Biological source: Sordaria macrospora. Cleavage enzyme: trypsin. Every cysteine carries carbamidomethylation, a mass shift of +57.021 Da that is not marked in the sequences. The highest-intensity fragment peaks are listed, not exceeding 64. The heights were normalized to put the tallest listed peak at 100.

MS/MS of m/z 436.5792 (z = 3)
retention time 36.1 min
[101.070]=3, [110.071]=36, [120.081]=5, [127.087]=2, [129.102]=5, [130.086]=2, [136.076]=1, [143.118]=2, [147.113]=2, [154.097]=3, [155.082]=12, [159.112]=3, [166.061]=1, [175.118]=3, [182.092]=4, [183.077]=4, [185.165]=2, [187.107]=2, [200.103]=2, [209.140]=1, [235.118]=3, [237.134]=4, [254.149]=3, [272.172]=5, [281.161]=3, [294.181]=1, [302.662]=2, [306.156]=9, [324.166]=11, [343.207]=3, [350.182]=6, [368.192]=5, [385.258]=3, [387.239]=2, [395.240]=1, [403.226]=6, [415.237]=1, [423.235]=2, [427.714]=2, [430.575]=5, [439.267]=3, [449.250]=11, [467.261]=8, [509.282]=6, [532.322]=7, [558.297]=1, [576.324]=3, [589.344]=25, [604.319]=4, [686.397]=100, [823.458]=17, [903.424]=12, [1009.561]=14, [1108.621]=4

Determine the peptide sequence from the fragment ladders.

The precursor, m/z 436.5792 with charge state 3+, has neutral mass 1306.716 Da.

y ladder, read from the C-terminal end, beginning with water plus a proton (19.018):
y1 175.118: +156.100 = R
y2 272.172: +97.054 = P
y3 385.258: +113.086 = L/I
y4 532.322: +147.064 = F
y5 589.344: +57.022 = G
y6 686.397: +97.053 = P
y7 823.458: +137.061 = H
y9 1009.561: +186.103 = possibly S + V (order not shown)
y10 1108.621: +99.060 = V
Interval from the last y ion to the full peptide (MH+): 199.10 = possibly A + Q (order not shown)

Sequence with mass gaps: <199.10>V<186.103>HPGFLPR. Leu and Ile weigh the same, so both are written L.

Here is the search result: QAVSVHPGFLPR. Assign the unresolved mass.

Gap 199.10 -> QA (199.096)
Gap 186.103 -> SV (186.100)
The whole peptide comes to 1306.715 Da, against 1306.716 measured.

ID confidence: 0.99
Annotation:
mz,ion
101.070,a1
110.071,Imm-H
120.081,Imm-F
127.087,PG-CO internal
155.082,PG internal
159.112,VS-CO internal
175.118,y1
182.092,b2-H2O
183.077,b2-NH3
187.107,VS internal
200.103,b2
209.140,VH-CO internal
235.118,HP internal
237.134,VH internal
272.172,y2
281.161,b3-H2O
302.662,b6-H2O++
306.156,SVH-H2O internal
324.166,SVH internal
368.192,b4-H2O
385.258,y3
423.235,VSVH internal
430.575,p-H2O+++
467.261,b5-H2O
532.322,y4
558.297,b11-H2O++
589.344,y5
604.319,b6-H2O
686.397,y6
823.458,y7
1009.561,y9
1108.621,y10